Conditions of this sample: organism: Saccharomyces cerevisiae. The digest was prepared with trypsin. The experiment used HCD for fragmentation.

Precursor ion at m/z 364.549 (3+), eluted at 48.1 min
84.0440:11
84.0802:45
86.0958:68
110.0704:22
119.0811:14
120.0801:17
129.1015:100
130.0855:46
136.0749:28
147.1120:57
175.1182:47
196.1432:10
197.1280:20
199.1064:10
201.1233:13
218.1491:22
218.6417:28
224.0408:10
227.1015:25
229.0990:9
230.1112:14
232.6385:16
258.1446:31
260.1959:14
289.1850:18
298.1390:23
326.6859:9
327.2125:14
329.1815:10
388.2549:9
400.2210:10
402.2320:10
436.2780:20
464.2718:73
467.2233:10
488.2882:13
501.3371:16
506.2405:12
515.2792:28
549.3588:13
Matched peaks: 147.11 [y1+], 218.15 [y2+], 289.19 [y3+], 515.28 [y5+], 258.14 [y5++], 327.21 [b3+], 464.27 [b4+], 232.64 [b4++], 402.23 [b7++], 129.10 [y1-H2O+], 130.09 [y1-NH3+], 201.12 [y2-NH3+], 400.22 [y4-H2O+], 436.28 [a4+], 199.11 [int(PE-CO)], 227.10 [int(PE)], 298.14 [int(PEA)], 84.04 [immonium E-H2O], 84.08 [immonium K-NH3], 86.10 [immonium L/I], 110.07 [immonium H]
Proposed peptides:
1. RLGHLPEAAK: 0.99
Calculated monoisotopic mass: 1090.6247 Da; Intensity explained: 68%; Backbone bonds with an ion: 6 of 9; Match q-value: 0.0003; Measured neutral mass: 1090.625 Da; Order not shown by the fragments: R1-G3, P6-E7